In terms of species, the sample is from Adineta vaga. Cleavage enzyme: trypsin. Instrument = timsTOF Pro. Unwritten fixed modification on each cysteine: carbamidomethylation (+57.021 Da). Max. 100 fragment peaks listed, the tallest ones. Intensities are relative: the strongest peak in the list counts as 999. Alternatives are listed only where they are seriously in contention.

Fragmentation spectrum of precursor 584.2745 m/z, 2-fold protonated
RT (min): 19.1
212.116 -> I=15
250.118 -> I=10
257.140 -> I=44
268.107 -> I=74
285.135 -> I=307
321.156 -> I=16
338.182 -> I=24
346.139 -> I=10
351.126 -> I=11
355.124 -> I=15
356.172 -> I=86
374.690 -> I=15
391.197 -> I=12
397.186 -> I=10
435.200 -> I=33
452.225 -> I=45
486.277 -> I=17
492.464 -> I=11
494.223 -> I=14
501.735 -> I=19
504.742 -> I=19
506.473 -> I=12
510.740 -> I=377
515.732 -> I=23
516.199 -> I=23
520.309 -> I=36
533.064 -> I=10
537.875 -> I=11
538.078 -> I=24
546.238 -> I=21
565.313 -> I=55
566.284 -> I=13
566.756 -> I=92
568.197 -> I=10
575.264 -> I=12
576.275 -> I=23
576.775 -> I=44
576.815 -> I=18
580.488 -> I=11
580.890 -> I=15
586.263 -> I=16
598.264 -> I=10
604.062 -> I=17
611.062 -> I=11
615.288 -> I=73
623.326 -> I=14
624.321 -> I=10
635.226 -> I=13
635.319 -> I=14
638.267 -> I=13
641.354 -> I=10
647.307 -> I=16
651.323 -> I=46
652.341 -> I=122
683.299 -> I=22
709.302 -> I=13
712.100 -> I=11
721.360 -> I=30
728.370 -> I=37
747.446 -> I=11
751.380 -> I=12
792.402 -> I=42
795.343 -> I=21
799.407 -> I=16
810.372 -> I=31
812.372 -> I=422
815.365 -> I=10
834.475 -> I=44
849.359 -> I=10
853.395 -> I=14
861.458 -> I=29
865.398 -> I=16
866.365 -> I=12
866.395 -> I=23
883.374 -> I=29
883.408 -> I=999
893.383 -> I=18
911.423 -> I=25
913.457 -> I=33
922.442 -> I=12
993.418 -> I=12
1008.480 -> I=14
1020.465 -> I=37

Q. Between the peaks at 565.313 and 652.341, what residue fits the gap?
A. The spacing of 87.028 matches serine (S), whose residue mass is 87.032.

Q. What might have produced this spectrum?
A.
1) FHACSLNYR (high, 98%)

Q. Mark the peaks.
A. {"y2": 338.182, "y3": 452.225, "y4": 565.313, "y5": 652.341, "y6": 812.372, "y7": 883.408, "y8": 1020.465, "y8++": 510.740, "b2": 285.135, "b3": 356.172, "b4": 516.199, "b8": 993.418, "y2-NH3": 321.156, "y3-NH3": 435.200, "y5-NH3": 635.319, "y6-NH3": 795.343, "y7-H2O": 865.398, "y8-H2O++": 501.735, "a2": 257.140, "prec-H2O++": 575.264, "LNY internal": 391.197}

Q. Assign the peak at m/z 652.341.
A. m/z 652.341 is y5: the last 5 residues (SLNYR), charge 1+.

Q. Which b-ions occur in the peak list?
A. b2, b3, b4 and b8.